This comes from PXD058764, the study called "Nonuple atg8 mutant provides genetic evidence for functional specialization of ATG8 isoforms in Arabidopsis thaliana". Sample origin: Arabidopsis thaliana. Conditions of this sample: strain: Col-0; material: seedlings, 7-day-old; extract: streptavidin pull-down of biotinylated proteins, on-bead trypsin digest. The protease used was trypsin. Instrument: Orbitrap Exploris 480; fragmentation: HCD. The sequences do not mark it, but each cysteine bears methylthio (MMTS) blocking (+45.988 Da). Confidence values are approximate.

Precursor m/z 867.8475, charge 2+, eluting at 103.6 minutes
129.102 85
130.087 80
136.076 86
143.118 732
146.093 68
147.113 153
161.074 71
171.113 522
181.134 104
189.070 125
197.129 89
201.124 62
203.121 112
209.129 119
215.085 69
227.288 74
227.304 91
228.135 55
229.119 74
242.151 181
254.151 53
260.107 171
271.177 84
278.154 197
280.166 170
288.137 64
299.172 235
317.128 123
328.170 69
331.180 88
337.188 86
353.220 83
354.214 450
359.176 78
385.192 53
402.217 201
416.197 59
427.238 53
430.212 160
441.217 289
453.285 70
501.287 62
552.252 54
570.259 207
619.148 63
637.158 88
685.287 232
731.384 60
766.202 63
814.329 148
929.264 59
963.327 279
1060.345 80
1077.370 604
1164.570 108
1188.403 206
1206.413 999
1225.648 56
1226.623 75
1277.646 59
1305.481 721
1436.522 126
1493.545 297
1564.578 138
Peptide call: GLAGMVENCEDEYMK (firm)
Molecular formula: C70H111N17O26S4
Precursor mass error: +2.0 ppm
Explained intensity: 73%
Cleavages seen: 13 of 14
Interpreted peaks: 129.102 -> y1-H2O, 130.087 -> y1-NH3, 136.076 -> immonium Y, 143.118 -> a2, 147.113 -> y1, 161.074 -> int GM-CO, 171.113 -> b2, 189.070 -> int GM, 201.124 -> int VE-CO, 229.119 -> int VE, 242.151 -> b3, 260.107 -> int AGM, 271.177 -> a4, 278.154 -> y2, 288.137 -> int GMV, 299.172 -> b4, 359.176 -> int AGMV, 402.217 -> a5, 430.212 -> b5, 441.217 -> y3, 552.252 -> y4-H2O, 570.259 -> y4, 685.287 -> y5, 814.329 -> y6, 963.327 -> y7, 1060.345 -> y8-NH3, 1077.370 -> y8, 1188.403 -> y9-H2O, 1206.413 -> y9, 1305.481 -> y10, 1436.522 -> y11, 1493.545 -> y12, 1564.578 -> y13